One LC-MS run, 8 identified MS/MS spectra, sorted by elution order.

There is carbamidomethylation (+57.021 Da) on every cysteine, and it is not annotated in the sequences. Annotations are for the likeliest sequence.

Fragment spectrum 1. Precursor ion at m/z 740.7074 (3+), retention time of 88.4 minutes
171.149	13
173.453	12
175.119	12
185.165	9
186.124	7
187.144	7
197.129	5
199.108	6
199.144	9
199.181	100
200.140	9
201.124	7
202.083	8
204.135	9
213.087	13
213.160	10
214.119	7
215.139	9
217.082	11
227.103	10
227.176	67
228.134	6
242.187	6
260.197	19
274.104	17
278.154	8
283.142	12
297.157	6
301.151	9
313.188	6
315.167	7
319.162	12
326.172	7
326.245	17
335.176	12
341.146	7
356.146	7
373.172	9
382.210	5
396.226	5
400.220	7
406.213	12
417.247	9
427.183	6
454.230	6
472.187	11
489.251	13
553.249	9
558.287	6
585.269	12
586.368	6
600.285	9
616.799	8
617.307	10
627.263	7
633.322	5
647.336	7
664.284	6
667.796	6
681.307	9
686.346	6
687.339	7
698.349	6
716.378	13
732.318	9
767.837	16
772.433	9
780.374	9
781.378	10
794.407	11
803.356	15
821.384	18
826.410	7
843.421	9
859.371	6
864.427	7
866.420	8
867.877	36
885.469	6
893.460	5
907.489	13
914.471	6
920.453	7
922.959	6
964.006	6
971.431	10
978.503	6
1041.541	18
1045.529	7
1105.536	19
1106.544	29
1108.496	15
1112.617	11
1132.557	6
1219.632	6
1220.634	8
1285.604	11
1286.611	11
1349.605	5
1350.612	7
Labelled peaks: 186.124 b2 | 187.144 y3++ | 242.187 y2-H2O | 260.197 y2 | 667.796 b11++ | 732.318 b12++ | 767.837 b13++ | 803.356 b14++ | 859.371 b15-NH3++ | 867.877 b15++ | 971.431 b8 | 1108.496 b9 | 1112.617 y10
Top candidate: KGYQYAMEHPEEAAEILIK - high, 90%
Probably mixed in: LIVVNSLKDEPDIVQM[Oxidation]AGMK/3 at m/z 739.40, with 227.176 b2 | 278.154 y2 | 326.245 b3 | 335.176 y3 | 406.213 y4 | 553.249 y5 | 681.307 y6 | 780.374 y7 | 893.460 y8 | 1105.536 y10 | 1349.605 y12

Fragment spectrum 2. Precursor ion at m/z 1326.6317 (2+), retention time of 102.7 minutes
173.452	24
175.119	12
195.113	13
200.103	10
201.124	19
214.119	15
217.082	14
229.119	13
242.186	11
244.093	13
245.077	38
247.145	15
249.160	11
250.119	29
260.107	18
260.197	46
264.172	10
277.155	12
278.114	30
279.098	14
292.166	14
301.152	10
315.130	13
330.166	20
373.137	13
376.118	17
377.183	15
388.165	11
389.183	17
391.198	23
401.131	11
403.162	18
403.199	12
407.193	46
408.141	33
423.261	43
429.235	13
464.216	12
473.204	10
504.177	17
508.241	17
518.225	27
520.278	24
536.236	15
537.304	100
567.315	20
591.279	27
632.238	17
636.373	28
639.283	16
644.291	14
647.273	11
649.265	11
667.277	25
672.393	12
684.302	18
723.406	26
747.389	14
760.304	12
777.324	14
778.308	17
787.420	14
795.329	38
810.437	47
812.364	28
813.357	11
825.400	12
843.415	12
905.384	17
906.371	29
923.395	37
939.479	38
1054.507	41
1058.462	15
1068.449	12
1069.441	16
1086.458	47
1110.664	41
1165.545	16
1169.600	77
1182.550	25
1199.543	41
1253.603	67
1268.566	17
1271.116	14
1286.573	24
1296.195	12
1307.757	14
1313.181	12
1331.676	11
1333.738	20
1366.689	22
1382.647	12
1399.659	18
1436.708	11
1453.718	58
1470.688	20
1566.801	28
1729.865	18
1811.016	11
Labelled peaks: 200.103 int(AQ) | 201.124 int(LS) | 214.119 int(VN) | 217.082 int(ES) | 242.186 y2-H2O | 244.093 int(QD) | 245.077 int(DE) | 249.160 int(YL-CO) | 250.119 int(NY-CO) | 260.107 int(MQ) | 260.197 y2 | 264.172 a2 | 277.155 int(YL) | 278.114 int(NY) | 279.098 int(YD) | 292.166 b2 | 301.152 int(SVN) | 315.130 int(AQD) | 373.137 int(QDE) | 376.118 int(DEM) | 377.183 int(VNY) | 388.165 int(MQQ) | 389.183 b3-H2O | 391.198 int(NYL) | 407.193 b3 | 408.141 int(YDE) | 423.261 y3 | 464.216 int(SVNY) | 504.177 int(DEMQ) | 508.241 a4 | 518.225 b4-H2O | 520.278 y4-NH3 | 536.236 b4 | 537.304 y4 | 636.373 y5 | 639.283 a5 | 649.265 b5-H2O | 667.277 b5 | 723.406 y6 | 777.324 b6-H2O | 778.308 b6-NH3 | 795.329 b6 | 810.437 y7 | 905.384 b7-H2O | 906.371 b7-NH3 | 923.395 b7 | 939.479 y8 | 1054.507 y9 | 1058.462 a8 | 1068.449 b8-H2O | 1069.441 b8-NH3 | 1086.458 b8 | 1165.545 y10-NH3 | 1199.543 b9 | 1253.603 y11 | 1268.566 b10-H2O | 1286.573 b10 | 1366.689 y12 | 1399.659 b11 | 1453.718 y13 | 1470.688 b12 | 1566.801 y14 | 1729.865 y15
Top candidate: KYDEMQQYLSLAQDESSVNYLK - very high, 99%

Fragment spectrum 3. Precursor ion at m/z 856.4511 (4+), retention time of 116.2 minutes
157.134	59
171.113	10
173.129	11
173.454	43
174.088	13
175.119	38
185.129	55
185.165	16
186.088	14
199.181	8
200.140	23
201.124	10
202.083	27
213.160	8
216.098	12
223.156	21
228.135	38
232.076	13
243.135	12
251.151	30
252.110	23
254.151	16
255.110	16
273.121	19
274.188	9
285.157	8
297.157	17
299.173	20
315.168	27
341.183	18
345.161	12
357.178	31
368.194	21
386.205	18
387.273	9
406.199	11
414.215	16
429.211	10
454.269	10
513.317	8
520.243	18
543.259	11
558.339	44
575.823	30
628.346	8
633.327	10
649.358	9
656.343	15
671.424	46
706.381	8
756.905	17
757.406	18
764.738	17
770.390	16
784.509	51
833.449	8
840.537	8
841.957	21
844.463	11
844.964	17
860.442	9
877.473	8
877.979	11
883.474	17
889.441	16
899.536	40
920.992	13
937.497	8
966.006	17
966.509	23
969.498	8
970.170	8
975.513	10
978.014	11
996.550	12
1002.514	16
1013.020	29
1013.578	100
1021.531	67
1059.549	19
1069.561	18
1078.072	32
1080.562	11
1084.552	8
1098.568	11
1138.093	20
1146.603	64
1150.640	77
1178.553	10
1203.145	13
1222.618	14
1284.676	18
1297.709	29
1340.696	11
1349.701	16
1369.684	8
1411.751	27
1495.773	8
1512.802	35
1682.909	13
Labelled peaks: 157.134 a2 | 171.113 int(GI) | 173.129 int(SL-CO) | 174.088 int(NS-CO) | 175.119 y1 | 185.129 b2 | 185.165 int(LV-CO) | 186.088 int(AN) | 200.140 int(LN-CO) | 201.124 int(SL) | 202.083 int(NS) | 213.160 int(LV) | 216.098 int(TN) | 223.156 int(IH-CO) | 228.135 int(LN) | 243.135 int(LE) | 251.151 int(IH) | 252.110 int(HN) | 255.110 int(ANS-H2O) | 273.121 int(ANS) | 274.188 y2 | 285.157 int(LGN) | 297.157 int(NSL-H2O) | 299.173 b3 | 315.168 int(NSL) | 357.178 int(NLE) | 368.194 b4-H2O | 386.205 b4 | 387.273 y3 | 406.199 int(LEY) | 414.215 int(YIH) | 429.211 int(NSLN) | 520.243 int(NLEY) | 543.259 int(EYIH) | 558.339 y5 | 575.823 y10++ | 649.358 y11++ | 671.424 y6 | 706.381 y12++ | 756.905 y13++ | 757.406 y13++ 13C | 764.738 y21+++ | 784.509 y7 | 833.449 y15-NH3++ | 841.957 y15++ | 877.473 y16++ | 877.979 y16++ 13C | 899.536 y8 | 920.992 y17++ | 937.497 y25+++ | 969.498 y18-NH3++ | 975.513 y26+++ | 978.014 y18++ | 996.550 y9-NH3 | 1013.020 y19-NH3++ | 1013.578 y9 | 1021.531 y19++ | 1069.561 y20-NH3++ | 1078.072 y20++ | 1138.093 y21-NH3++ | 1146.603 y21++ | 1150.640 y10 | 1203.145 y22++ | 1284.676 y23++ | 1297.709 y11 | 1340.696 y24-NH3++ | 1411.751 y12 | 1495.773 y13-NH3 | 1512.802 y13 | 1682.909 y15
Top candidate: IANSLNLEYIHISNSAGITNFHNDILGNLVR - very high, 99%

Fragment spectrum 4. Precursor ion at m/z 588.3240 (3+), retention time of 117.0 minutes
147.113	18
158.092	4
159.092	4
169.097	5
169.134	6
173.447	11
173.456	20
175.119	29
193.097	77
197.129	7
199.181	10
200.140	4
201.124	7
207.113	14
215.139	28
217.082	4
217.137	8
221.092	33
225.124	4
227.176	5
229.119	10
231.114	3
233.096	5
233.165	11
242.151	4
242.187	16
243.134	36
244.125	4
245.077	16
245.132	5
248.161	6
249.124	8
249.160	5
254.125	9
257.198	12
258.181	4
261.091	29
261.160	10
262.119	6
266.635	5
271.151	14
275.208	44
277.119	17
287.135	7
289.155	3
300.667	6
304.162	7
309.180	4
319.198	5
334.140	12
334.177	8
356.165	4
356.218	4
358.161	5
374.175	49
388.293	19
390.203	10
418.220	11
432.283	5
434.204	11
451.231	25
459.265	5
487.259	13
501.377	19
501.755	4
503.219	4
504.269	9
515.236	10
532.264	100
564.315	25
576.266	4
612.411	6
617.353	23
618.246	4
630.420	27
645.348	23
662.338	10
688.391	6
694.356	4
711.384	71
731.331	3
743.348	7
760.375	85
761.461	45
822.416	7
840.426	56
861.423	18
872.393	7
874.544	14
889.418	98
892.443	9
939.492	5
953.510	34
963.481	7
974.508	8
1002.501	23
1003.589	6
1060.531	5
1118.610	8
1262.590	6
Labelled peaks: 147.113 y1 | 254.125 b2-NH3 | 257.198 y2-H2O | 258.181 y2-NH3 | 266.635 b4++ | 271.151 b2 | 275.208 y2 | 356.165 int(ELM-H2O) | 356.218 int(ELI) | 358.161 int(IDE) | 374.175 int(ELM) | 388.293 y3 | 418.220 b3 | 487.259 int(LMEL) | 501.377 y4 | 501.755 b8++ | 503.219 int(ELME) | 504.269 a4 | 515.236 b4-NH3 | 532.264 b4 | 612.411 y5-H2O | 617.353 a5 | 630.420 y5 | 645.348 b5 | 743.348 b6-NH3 | 760.375 b6 | 761.461 y6 | 861.423 a7 | 872.393 b7-NH3 | 874.544 y7 | 889.418 b7 | 974.508 a8 | 1002.501 b8 | 1003.589 y8 | 1118.610 y9 | 1262.590 b10
Top candidate: NRFNIDELMELIKK - very high, 99%

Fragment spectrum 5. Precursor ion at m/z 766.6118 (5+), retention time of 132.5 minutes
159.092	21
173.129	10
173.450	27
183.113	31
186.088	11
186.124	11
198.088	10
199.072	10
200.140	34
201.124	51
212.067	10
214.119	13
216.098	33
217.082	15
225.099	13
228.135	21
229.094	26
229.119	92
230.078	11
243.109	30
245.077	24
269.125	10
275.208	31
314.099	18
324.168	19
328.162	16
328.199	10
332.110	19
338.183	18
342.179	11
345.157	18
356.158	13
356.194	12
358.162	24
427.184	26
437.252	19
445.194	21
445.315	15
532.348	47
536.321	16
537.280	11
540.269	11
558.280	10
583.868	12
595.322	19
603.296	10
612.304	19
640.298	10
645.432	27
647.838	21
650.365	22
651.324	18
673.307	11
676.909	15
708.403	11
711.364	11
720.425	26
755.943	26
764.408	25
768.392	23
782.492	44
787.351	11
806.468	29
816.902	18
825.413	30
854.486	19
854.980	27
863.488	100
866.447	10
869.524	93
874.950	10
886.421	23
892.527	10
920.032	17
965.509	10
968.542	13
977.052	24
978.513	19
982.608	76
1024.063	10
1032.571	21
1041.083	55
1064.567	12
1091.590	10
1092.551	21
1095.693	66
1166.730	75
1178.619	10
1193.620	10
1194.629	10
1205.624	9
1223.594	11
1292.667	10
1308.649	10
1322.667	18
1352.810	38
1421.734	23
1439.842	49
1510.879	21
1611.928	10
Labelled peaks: 159.092 imm W | 186.088 int(AN) | 186.124 int(NV-CO) | 198.088 int(NT-H2O) | 199.072 int(ES-H2O) | 200.140 int(NI-CO) | 201.124 a2 | 214.119 int(NV) | 216.098 int(NT) | 217.082 int(ES) | 225.099 int(SH) | 228.135 int(NI) | 229.094 int(NN) | 229.119 b2 | 230.078 int(DN) | 243.109 int(GAN) | 245.077 int(DE) | 275.208 y2 | 314.099 int(DES-H2O) | 324.168 int(SHV) | 328.162 int(VNN) | 332.110 int(DES) | 338.183 int(ISH) | 342.179 int(NIN) | 345.157 int(ASW) | 356.194 int(GANI) | 358.162 b3 | 427.184 b4-H2O | 437.252 int(VISH) | 445.194 b4 | 445.315 y4 | 532.348 y5 | 540.269 b5-H2O | 558.280 b5 | 583.868 y11++ | 603.296 b11-H2O++ | 612.304 b11++ | 645.432 y6 | 673.307 b6 | 676.909 y12++ | 711.364 b13++ | 720.425 y13++ | 755.943 y14++ | 768.392 b14++ | 782.492 y7 | 787.351 b7 | 806.468 y15++ | 816.902 b15-NH3++ | 825.413 b15++ | 854.486 y16-H2O++ | 854.980 y16-NH3++ | 863.488 y16++ | 869.524 y8 | 874.950 b16++ | 886.421 b8 | 920.032 y17++ | 968.542 y18-NH3++ | 977.052 y18++ | 982.608 y9 | 1032.571 y20-NH3++ | 1041.083 y20++ | 1095.693 y10 | 1166.730 y11 | 1223.594 b11 | 1322.667 b12 | 1352.810 y12 | 1421.734 b13 | 1439.842 y13 | 1510.879 y14 | 1611.928 y15
Top candidate: LDESLDNVISHVVNNVGANINTASWALLSHISGIKK - very high, 99%

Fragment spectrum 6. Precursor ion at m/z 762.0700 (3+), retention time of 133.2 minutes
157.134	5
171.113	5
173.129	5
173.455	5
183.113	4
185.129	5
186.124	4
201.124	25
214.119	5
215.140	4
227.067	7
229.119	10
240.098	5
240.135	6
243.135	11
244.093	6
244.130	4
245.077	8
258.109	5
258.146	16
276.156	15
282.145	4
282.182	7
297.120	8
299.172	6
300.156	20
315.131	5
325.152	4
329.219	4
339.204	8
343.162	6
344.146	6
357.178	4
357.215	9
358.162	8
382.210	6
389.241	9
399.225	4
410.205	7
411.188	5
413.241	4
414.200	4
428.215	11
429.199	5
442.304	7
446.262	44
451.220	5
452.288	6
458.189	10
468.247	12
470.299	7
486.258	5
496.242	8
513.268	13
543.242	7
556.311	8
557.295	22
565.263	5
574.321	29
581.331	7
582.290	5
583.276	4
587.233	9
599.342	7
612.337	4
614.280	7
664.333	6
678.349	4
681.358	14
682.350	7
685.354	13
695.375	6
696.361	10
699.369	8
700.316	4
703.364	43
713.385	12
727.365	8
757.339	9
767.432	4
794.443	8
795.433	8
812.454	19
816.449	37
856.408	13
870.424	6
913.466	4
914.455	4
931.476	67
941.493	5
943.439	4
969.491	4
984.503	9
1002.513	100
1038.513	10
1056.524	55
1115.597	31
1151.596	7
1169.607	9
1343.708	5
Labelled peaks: 157.134 int(IA-CO) | 171.113 int(GL) | 173.129 a2 | 183.113 b2-H2O | 185.129 int(IA) | 186.124 int(NV-CO) | 201.124 b2 | 214.119 int(NV) | 215.140 int(LE-CO) | 227.067 int(ED-H2O) | 229.119 int(VE) | 240.098 int(EQ-H2O) | 243.135 int(LE) | 244.093 int(EN) | 244.130 int(SVG) | 245.077 int(ED) | 258.109 int(EQ) | 258.146 y2-H2O | 276.156 y2 | 282.145 int(GLE-H2O) | 282.182 b3-H2O | 297.120 int(EQG-H2O) | 299.172 int(QGL) | 300.156 int(GLE) | 315.131 int(EQG) | 325.152 int(ENV-H2O) | 329.219 a4 | 339.204 b4-H2O | 343.162 int(ENV) | 344.146 int(VED) | 357.178 int(LEN) | 357.215 b4 | 358.162 int(EDI) | 389.241 y3 | 399.225 int(VGLE) | 413.241 int(DIIA) | 414.200 int(GLEN) | 428.215 int(LEQG) | 429.199 int(ADLE) | 442.304 a5 | 446.262 y4 | 452.288 b5-H2O | 458.189 int(NVED) | 470.299 b5 | 556.311 y5-H2O | 557.295 y5-NH3 | 574.321 y5 | 581.331 b6-H2O | 599.342 b6 | 685.354 y6-H2O | 695.375 b7-H2O | 696.361 b7-NH3 | 703.364 y6 | 713.385 b7 | 794.443 b8-H2O | 795.433 b8-NH3 | 812.454 b8 | 816.449 y7 | 913.466 y8-H2O | 914.455 y8-NH3 | 931.476 y8 | 941.493 b9 | 984.503 y9-H2O | 1002.513 y9 | 1038.513 b10-H2O | 1056.524 b10 | 1115.597 y10 | 1151.596 b11-H2O | 1169.607 b11 | 1343.708 y12
Top candidate: LSVGLENVEDIIADLEQGLEK - very high, 99%

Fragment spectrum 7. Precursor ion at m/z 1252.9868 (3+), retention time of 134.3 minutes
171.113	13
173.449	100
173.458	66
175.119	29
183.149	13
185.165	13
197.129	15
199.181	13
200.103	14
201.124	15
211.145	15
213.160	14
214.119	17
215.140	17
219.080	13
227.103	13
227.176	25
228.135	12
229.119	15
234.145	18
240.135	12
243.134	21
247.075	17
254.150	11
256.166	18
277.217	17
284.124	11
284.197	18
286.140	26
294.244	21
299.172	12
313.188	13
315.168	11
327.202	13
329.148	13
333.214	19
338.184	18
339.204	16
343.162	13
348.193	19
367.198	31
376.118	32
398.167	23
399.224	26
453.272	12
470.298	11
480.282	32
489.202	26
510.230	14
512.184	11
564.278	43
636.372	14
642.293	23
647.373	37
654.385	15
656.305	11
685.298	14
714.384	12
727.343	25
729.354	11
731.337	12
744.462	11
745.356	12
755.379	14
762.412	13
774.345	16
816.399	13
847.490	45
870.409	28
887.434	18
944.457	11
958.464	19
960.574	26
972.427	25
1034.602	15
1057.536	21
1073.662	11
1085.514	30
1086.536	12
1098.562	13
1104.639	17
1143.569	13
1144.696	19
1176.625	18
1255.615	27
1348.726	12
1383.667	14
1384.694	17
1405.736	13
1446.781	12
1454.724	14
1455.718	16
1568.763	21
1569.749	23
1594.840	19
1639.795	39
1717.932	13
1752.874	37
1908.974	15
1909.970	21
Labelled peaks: 214.119 b3 | 234.145 y2 | 327.202 b4 | 333.214 y3 | 647.373 y7 | 774.345 b9 | 847.490 y9 | 887.434 b10 | 958.464 b11 | 960.574 y10 | 1057.536 b12 | 1073.662 y11 | 1144.696 y12 | 1717.932 y19
Top candidate: AAALGSGMDIAVPEGNMIIDIGGGSTDVAIISLGGTVVSK - high, 90%

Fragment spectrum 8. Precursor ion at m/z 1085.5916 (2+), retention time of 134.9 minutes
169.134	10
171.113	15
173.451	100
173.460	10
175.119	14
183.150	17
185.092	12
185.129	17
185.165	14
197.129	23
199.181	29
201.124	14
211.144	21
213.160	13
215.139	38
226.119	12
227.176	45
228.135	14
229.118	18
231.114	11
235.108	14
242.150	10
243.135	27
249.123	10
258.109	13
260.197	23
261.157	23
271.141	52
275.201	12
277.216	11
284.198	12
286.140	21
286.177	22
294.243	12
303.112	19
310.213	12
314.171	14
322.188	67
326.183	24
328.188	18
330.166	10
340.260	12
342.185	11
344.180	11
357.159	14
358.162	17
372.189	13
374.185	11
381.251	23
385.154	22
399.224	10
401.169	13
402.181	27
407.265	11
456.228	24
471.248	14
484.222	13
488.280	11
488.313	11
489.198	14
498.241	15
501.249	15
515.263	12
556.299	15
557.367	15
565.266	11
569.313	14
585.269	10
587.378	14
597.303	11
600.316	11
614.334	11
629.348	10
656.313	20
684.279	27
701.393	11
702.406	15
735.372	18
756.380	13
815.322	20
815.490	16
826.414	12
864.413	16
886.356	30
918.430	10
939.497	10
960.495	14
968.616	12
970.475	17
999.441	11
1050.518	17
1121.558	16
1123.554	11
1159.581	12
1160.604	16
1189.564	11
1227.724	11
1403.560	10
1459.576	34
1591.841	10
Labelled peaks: 260.197 y2 | 271.141 b3 | 374.185 a4 | 385.154 b4-NH3 | 402.181 b4 | 484.222 b5-NH3 | 488.313 y4 | 501.249 b5 | 587.378 y5 | 597.303 b6-NH3 | 614.334 b6 | 702.406 y6 | 815.490 y7 | 1227.724 y11
Top candidate: VGNMVLVDDGLLELDVVEIK - high, 90%

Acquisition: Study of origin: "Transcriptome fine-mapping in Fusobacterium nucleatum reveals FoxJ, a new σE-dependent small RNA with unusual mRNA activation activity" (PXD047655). The origin of the sample is Fusobacterium nucleatum subsp. nucleatum ATCC 23726. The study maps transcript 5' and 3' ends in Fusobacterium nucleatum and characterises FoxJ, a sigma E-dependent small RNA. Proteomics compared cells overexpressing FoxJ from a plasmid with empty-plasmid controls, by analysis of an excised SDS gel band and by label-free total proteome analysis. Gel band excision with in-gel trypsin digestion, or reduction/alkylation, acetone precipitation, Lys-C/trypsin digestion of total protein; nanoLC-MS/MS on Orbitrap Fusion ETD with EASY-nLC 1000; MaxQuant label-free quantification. Experimental condition: strain: ATCC 23726; material: cells; genome: NZ_CP028109.1. The proteins underwent trypsin digestion. Mass spectrometer Orbitrap Fusion, fragmentation HCD.